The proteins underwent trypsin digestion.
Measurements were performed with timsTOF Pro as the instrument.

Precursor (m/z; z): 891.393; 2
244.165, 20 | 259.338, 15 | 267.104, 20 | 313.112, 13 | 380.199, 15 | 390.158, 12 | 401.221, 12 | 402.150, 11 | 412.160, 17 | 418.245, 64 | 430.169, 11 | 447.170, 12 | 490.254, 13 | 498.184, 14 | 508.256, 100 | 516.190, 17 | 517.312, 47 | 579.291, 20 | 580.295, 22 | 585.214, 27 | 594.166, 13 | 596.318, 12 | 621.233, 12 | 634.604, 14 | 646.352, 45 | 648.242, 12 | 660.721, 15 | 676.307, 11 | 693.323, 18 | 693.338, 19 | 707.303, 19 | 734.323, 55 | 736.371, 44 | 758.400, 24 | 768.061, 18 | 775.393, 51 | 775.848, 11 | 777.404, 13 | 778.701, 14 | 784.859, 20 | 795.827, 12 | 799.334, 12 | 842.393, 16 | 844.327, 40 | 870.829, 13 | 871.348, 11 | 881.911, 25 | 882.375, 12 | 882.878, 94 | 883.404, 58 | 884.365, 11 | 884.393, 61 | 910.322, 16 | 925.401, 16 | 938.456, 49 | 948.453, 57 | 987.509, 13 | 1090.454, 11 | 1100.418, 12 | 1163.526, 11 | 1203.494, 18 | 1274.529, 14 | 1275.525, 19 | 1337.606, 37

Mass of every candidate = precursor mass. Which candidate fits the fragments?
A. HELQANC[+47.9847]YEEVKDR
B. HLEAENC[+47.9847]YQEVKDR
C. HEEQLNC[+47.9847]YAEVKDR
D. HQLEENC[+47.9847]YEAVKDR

It's A: HELQANC[+47.9847]YEEVKDR. Matched b and y ion counts: 13 for A, 4 for B, 4 for C and 4 for D.

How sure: 90%
Ion assignments: b4 (508.26), parent-17^2 (882.88), y3 (418.25), y6 (775.39), y7 (938.46), y4 (517.31), y5 (646.35), b7 (844.33), b2 (267.10), b5 (579.29), y10+i (1275.53), b6 (693.34), y9 (1203.49), b3 (380.20), y10 (1274.53), b13-17^2 (795.83), parent-18^2 (882.38), y3-17 (401.22), b6-17 (676.31)